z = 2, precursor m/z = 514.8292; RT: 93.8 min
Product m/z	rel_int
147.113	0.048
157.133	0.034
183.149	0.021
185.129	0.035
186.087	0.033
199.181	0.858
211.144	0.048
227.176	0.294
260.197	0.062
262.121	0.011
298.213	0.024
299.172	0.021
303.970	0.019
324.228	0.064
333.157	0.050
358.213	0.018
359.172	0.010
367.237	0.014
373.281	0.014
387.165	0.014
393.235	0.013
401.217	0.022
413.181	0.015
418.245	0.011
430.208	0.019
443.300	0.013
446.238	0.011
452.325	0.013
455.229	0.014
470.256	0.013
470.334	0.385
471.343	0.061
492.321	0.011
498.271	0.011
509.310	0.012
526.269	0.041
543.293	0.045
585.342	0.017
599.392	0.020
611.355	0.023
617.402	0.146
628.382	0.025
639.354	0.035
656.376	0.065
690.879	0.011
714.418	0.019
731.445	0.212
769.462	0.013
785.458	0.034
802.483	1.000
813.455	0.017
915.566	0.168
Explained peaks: 147.11 y(1) +K, 260.20 y(2) +L, 373.28 y(3) +L, 470.33 y(4) +P, 617.40 y(5) +F, 731.45 y(6) +N, 802.48 y(7) +A, 915.57 y(8) +L, 227.18 b(2) +LL, 298.21 b(3) +A, 656.38 b(6) +NFP, 769.46 b(7) +L, 452.33 y(4)-H2O, 714.42 y(6)-NH3, 785.46 y(7)-NH3, 393.24 y(7)-NH3^2, 639.35 b(6)-NH3, 199.18 a(2), 628.38 a(6), 157.13 internal LA-CO, 183.15 internal PL-CO, 185.13 internal LA, 186.09 internal AN, 211.14 internal PL, 262.12 internal NF, 299.17 internal LAN, 324.23 internal PLL, 333.16 internal ANF, 358.21 internal FPL, 359.17 internal NFP, 430.21 internal ANFP, 446.24 internal LANF
Candidates, best first: {"LLANFPLLK": "99%"}
Mods: none; Share of listed intensity explained: 90%; Cleavages seen: 8 of 8; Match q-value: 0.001; Observed mass: 1027.644 Da; Specificity: one end was not made by the enzyme; Order taken from the database: none

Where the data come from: Material from Bos taurus was analysed. The sample: material: testes parenchyma. Digestion of the proteins employed trypsin. Precursors were fragmented using HCD; instrument: Q Exactive.